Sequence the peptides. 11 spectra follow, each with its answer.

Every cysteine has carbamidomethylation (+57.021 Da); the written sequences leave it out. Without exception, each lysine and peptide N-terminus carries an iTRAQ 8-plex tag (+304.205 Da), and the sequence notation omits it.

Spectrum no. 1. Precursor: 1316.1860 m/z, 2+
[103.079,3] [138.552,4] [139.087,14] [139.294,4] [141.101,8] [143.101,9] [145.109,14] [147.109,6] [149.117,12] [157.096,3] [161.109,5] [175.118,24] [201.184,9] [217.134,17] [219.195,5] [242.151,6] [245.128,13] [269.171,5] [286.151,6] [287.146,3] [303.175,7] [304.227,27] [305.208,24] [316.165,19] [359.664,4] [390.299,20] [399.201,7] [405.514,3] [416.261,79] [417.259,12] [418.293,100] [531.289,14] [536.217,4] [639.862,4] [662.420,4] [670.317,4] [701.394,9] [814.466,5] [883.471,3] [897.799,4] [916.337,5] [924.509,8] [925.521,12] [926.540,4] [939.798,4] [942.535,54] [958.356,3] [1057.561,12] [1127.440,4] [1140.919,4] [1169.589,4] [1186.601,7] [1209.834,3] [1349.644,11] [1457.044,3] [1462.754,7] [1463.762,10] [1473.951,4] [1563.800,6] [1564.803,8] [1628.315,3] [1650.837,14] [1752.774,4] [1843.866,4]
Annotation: 175.118 (y1), 303.175 (y2), 416.261 (y3), 531.289 (y4), 701.394 (y6), 814.466 (y7), 942.535 (y8), 1057.561 (y9), 1186.601 (y10), 1349.644 (y11), 1462.754 (y12), 1563.800 (y13), 1650.837 (y14), 418.293 (b1), 662.420 (b3), 286.151 (y2-NH3), 924.509 (y8-H2O), 925.521 (y8-NH3), 1169.589 (y10-NH3), 390.299 (a1), 217.134 (int PF-CO), 242.151 (int QL), 245.128 (int PF), 316.165 (int PFA), 1463.762 (y12 13C), 1564.803 (y13 13C)
Shortlist:
#1 LPFAM(ox)TSTIYEDQLAVDLQR, confident
Calculated monoisotopic mass: 2630.3569 Da; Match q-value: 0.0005

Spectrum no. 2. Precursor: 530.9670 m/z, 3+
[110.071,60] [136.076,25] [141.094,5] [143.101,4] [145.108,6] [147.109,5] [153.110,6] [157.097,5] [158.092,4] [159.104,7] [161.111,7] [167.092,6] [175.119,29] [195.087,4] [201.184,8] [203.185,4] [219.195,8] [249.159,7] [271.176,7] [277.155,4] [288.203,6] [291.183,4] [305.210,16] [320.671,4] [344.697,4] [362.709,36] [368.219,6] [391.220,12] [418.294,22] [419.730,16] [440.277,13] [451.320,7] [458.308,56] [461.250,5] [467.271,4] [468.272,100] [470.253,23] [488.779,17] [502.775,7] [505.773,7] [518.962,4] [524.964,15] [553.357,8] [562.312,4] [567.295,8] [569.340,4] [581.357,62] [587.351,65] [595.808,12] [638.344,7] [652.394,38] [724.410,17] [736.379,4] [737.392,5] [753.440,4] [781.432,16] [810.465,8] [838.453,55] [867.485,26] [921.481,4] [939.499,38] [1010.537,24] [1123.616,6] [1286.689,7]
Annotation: 175.119 (y1), 288.203 (y2), 458.308 (y4), 587.351 (y5), 724.410 (y6), 362.709 (y6++), 781.432 (y7), 391.220 (y7++), 838.453 (y8), 419.730 (y8++), 939.499 (y9), 470.253 (y9++), 1010.537 (y10), 505.773 (y10++), 1123.616 (y11), 562.312 (y11++), 468.272 (b1), 581.357 (b2), 652.394 (b3), 753.440 (b4), 810.465 (b5), 867.485 (b6), 502.775 (b7++), 567.295 (b8++), 595.808 (b9++), 158.092 (y1-NH3), 271.176 (y2-NH3), 569.340 (y5-H2O), 921.481 (y9-H2O), 461.250 (y9-H2O++), 440.277 (a1), 553.357 (a2), 524.964 (precursor-H2O+++), 167.092 (int GH-CO), 195.087 (int GH), 110.071 (H immonium), 136.076 (Y immonium), 305.210 (cleaved tag)
Shortlist:
#1 YLATGGHEGILR, confident
Calculated monoisotopic mass: 1589.8832 Da; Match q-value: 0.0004

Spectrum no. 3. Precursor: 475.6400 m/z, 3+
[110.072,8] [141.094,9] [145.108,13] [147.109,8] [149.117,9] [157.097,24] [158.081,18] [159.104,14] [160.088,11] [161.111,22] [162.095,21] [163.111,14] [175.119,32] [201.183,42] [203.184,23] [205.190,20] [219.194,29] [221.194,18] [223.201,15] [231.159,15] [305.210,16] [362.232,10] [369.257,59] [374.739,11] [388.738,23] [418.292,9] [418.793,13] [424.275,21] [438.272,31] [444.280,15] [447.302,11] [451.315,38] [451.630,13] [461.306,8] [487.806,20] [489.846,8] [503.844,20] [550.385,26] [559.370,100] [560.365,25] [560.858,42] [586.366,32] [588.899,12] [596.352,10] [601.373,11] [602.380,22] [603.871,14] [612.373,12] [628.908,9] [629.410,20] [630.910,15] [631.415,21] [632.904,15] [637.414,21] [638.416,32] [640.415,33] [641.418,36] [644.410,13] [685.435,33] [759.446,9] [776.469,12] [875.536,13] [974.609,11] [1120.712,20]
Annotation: 451.315 (y1), 550.385 (y2), 231.159 (b1++), 776.469 (b4), 388.738 (b4++), 875.536 (b5), 438.272 (b5++), 974.609 (b6), 487.806 (b6++), 612.373 (b3-NH3), 759.446 (b4-NH3), 305.210 (cleaved tag)
Shortlist:
#1 RPAFVVK, probable
Calculated monoisotopic mass: 1423.9125 Da; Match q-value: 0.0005

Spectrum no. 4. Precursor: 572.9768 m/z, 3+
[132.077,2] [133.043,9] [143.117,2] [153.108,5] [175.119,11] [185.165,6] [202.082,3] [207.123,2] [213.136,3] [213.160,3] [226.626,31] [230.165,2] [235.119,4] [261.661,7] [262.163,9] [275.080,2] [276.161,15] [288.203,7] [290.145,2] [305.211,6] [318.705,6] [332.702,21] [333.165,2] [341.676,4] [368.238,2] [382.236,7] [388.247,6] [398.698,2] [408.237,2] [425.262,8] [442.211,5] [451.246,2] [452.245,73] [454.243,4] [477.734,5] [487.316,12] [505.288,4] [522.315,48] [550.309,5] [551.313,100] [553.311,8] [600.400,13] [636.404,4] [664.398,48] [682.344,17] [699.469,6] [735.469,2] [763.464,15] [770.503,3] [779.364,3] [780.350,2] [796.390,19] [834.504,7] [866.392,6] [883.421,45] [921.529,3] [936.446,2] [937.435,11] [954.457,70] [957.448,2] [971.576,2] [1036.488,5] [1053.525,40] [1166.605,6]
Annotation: 175.119 (y1), 288.203 (y2), 425.262 (y3), 213.136 (y3++), 522.315 (y4), 261.661 (y4++), 682.344 (y5), 341.676 (y5++), 796.390 (y6), 398.698 (y6++), 883.421 (y7), 442.211 (y7++), 954.457 (y8), 477.734 (y8++), 1053.525 (y9), 1166.605 (y10), 452.245 (b1), 551.313 (b2), 664.398 (b3), 763.464 (b4), 834.504 (b5), 921.529 (b6), 408.237 (y3-NH3), 505.288 (y4-NH3), 333.165 (y5-NH3++), 779.364 (y6-NH3), 866.392 (y7-NH3), 936.446 (y8-H2O), 937.435 (y8-NH3), 1036.488 (y9-NH3), 487.316 (b2-CH4SO), 600.400 (b3-CH4SO), 699.469 (b4-CH4SO), 770.503 (b5-CH4SO), 971.576 (b7-CH4SO), 636.404 (a3), 735.469 (a4), 185.165 (int VL-CO), 202.082 (int SN), 207.123 (int PH-CO), 213.160 (int VL), 235.119 (int PH), 275.080 (int NC), 133.043 (C(cam) immonium), 305.211 (cleaved tag)
Shortlist:
#1 M(ox)VLVASNCPHLR, confident
Calculated monoisotopic mass: 1715.9118 Da; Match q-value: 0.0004

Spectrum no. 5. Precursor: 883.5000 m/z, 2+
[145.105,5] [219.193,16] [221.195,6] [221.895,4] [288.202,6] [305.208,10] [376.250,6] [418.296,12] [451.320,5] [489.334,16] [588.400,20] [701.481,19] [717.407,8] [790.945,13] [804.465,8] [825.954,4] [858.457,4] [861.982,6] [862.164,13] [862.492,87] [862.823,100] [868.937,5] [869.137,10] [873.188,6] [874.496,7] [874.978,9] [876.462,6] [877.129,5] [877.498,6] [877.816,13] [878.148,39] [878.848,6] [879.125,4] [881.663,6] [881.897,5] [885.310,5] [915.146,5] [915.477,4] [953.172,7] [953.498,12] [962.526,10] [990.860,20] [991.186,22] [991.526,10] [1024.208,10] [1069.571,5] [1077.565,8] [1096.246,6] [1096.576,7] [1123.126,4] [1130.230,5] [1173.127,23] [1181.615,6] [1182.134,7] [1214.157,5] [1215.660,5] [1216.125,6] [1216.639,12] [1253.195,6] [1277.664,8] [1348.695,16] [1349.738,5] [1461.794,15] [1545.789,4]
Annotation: 451.320 (y1), 962.526 (y5), 1077.565 (y6), 1277.664 (y8), 1348.695 (y9), 418.296 (b1), 489.334 (b2), 804.465 (b5), 874.496 (precursor-H2O++), 874.978 (precursor-NH3++)
Shortlist:
#1 IASLDYNFSK, probable
Calculated monoisotopic mass: 1764.9872 Da; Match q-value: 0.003

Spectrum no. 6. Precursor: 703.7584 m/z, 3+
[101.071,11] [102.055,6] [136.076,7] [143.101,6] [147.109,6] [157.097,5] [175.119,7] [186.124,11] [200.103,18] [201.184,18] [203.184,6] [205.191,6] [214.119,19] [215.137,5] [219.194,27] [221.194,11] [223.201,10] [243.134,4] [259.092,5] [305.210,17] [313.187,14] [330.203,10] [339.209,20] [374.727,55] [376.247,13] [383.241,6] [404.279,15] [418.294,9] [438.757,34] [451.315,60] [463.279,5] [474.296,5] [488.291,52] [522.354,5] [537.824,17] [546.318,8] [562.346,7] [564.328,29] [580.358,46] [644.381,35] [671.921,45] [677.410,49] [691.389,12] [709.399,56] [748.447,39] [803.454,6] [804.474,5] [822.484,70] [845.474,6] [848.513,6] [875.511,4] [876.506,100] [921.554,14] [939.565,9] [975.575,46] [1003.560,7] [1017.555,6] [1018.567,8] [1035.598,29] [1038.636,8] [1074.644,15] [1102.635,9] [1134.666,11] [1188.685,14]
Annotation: 451.315 (y1), 580.358 (y2), 709.399 (y3), 822.484 (y4), 921.554 (y5), 1035.598 (y6), 1134.666 (y7), 376.247 (b1), 463.279 (b2), 564.328 (b3), 677.410 (b4), 748.447 (b5), 876.506 (b6), 975.575 (b7), 1074.644 (b8), 1188.685 (b9), 562.346 (y2-H2O), 691.389 (y3-H2O), 804.474 (y4-H2O), 1018.567 (y6-NH3), 546.318 (b3-H2O), 848.513 (a6), 186.124 (int VN-CO), 200.103 (int AQ), 214.119 (int VN), 215.137 (int TI), 243.134 (int LE), 259.092 (int EE), 313.187 (int IAQ), 101.071 (Q immonium), 102.055 (E immonium), 305.210 (cleaved tag)
Shortlist:
#1 ASTIAQVVNVLEEK, probable
Calculated monoisotopic mass: 2108.2302 Da; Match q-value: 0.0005

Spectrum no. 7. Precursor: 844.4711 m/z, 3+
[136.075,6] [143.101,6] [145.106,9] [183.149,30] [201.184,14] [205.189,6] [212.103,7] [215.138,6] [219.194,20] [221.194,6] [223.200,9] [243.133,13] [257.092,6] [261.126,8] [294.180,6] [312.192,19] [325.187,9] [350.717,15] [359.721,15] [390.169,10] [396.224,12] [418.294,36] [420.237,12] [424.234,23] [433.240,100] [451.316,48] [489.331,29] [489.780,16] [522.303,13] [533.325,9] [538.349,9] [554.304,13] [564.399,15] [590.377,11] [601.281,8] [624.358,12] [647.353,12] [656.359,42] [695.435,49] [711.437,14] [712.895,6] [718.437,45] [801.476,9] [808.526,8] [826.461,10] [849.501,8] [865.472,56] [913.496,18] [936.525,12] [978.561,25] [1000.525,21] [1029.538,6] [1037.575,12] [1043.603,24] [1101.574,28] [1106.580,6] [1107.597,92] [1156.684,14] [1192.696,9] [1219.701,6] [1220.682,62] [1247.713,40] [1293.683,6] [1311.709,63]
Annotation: 451.316 (y1), 564.399 (y2), 711.437 (y3), 826.461 (y4), 913.496 (y5), 1000.525 (y6), 1101.574 (y7), 1311.709 (y9), 656.359 (y9++), 712.895 (y10++), 418.294 (b1), 489.331 (b2), 590.377 (b3), 718.437 (b4), 865.472 (b5), 978.561 (b6), 1107.597 (b7), 1220.682 (b8), 936.525 (y6-CH4SO), 1037.575 (y7-CH4SO), 1247.713 (y9-CH4SO), 624.358 (y9-CH4SO++), 647.353 (y9-H2O++), 801.476 (b5-CH4SO), 1043.603 (b7-CH4SO), 1156.684 (b8-CH4SO), 215.138 (int LT), 243.133 (int LE), 261.126 (int M(ox)L), 294.180 (int PLT-H2O), 312.192 (int PLT), 390.169 (int M(ox)LE), 601.281 (int PLTSSD)
Shortlist:
#1 LATQM(ox)LEIPLTSSDM(ox)LK, confident
Calculated monoisotopic mass: 2530.3848 Da; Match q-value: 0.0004

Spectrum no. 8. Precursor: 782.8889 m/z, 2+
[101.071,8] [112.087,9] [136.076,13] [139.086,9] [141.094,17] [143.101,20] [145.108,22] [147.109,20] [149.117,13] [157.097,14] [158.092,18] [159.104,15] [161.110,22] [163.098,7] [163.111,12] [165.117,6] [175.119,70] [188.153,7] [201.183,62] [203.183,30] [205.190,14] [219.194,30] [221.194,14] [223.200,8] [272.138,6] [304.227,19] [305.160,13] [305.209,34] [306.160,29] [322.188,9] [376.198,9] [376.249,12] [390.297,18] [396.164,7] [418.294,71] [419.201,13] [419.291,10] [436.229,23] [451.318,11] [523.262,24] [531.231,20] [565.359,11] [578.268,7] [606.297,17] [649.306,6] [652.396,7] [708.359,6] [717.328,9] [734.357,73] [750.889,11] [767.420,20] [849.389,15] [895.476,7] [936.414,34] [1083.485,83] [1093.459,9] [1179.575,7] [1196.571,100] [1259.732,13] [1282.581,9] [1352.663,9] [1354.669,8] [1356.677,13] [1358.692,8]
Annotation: 175.119 (y1), 322.188 (y2), 436.229 (y3), 523.262 (y4), 418.294 (b1), 565.359 (b2), 652.396 (b3), 767.420 (b4), 895.476 (b5), 158.092 (y1-NH3), 305.160 (y2-NH3), 419.201 (y3-NH3), 606.297 (y5-CH4SO), 734.357 (y6-CH4SO), 936.414 (y8-CH4SO), 1083.485 (y9-CH4SO), 390.297 (a1), 750.889 (precursor-CH4SO++), 101.071 (Q immonium), 112.087 (R-NH3 immonium), 305.209 (cleaved tag)
Shortlist:
#1 IFSDQM(ox)SNFR, confident
Calculated monoisotopic mass: 1563.7658 Da; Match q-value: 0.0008

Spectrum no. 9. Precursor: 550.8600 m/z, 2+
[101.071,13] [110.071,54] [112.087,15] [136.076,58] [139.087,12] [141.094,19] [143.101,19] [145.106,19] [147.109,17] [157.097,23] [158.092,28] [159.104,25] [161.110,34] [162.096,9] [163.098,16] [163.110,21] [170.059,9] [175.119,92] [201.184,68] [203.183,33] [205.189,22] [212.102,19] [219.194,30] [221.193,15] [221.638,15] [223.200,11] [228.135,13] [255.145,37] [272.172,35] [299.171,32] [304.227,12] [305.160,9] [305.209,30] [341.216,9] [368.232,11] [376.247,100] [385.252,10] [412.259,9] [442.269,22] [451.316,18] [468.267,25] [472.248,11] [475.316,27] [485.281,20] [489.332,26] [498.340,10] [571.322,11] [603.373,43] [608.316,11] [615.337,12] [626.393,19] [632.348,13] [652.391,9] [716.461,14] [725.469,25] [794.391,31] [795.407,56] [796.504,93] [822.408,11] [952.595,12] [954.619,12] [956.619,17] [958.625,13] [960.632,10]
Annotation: 175.119 (y1), 272.172 (y2), 385.252 (y3), 498.340 (y4), 626.393 (y5), 725.469 (y6), 376.247 (b1), 475.316 (b2), 603.373 (b3), 716.461 (b4), 158.092 (y1-NH3), 255.145 (y2-NH3), 368.232 (y3-NH3), 341.216 (int VQI), 101.071 (Q immonium), 112.087 (R-NH3 immonium)
Shortlist:
#1 AVQILPR, confident
Calculated monoisotopic mass: 1099.7020 Da; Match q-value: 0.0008

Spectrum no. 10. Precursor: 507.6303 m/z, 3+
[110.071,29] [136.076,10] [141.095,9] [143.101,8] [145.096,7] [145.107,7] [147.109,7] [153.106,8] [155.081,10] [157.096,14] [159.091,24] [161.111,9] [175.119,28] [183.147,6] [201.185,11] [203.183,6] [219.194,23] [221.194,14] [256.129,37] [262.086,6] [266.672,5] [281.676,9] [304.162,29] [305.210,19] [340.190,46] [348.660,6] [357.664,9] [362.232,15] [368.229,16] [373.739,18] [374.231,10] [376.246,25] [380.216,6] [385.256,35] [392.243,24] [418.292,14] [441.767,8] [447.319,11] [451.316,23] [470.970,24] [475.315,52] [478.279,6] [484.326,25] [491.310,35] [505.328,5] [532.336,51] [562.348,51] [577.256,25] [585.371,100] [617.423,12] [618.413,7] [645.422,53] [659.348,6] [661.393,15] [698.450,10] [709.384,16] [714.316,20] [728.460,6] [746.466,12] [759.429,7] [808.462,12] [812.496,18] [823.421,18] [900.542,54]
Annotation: 175.119 (y1), 385.256 (y3), 484.326 (y4), 585.371 (y5), 698.450 (y6), 812.496 (y7), 392.243 (b1), 491.310 (b2), 562.348 (b3), 709.384 (b4), 823.421 (b5), 368.229 (y3-NH3), 759.429 (b5-CH4SO), 305.210 (cleaved tag)
Shortlist:
#1 SVAM(ox)NLTVPIR, confident
Calculated monoisotopic mass: 1519.8699 Da; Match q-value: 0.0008

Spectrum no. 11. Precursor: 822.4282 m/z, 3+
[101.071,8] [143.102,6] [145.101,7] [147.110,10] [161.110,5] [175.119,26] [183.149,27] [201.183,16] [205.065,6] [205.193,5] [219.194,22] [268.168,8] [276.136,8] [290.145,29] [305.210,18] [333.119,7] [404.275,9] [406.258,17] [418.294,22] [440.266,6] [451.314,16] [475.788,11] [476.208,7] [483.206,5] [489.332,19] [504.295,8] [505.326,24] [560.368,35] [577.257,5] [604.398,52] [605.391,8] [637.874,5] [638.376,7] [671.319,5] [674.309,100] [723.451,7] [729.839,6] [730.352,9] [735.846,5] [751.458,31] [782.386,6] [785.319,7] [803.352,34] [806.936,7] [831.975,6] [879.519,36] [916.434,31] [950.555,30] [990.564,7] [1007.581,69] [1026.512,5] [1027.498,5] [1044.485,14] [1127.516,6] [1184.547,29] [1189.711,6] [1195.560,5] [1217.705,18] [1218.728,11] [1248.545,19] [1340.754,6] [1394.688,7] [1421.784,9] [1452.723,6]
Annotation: 175.119 (y1), 290.145 (y2), 476.208 (y4), 577.257 (y5), 674.309 (y6), 803.352 (y7), 916.434 (y8), 1044.485 (y9), 1248.545 (y11), 729.839 (y13++), 406.258 (b1), 505.326 (b2), 604.398 (b3), 751.458 (b4), 879.519 (b5), 950.555 (b6), 1007.581 (b7), 1217.705 (b9), 1421.784 (b11), 1184.547 (y11-CH4SO), 1394.688 (y13-CH4SO), 990.564 (b7-NH3), 205.065 (int GM(ox)), 333.119 (int GM(ox)Q), 101.071 (Q immonium), 305.210 (cleaved tag)
Shortlist:
#1 TVVFQAGPIGM(ox)QLEPTADDR, confident
Calculated monoisotopic mass: 2464.2575 Da; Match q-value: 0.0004

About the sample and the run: The biological material was derived from Phaeodactylum tricornutum. The digesting enzyme was trypsin. Recorded on LTQ Orbitrap Velos.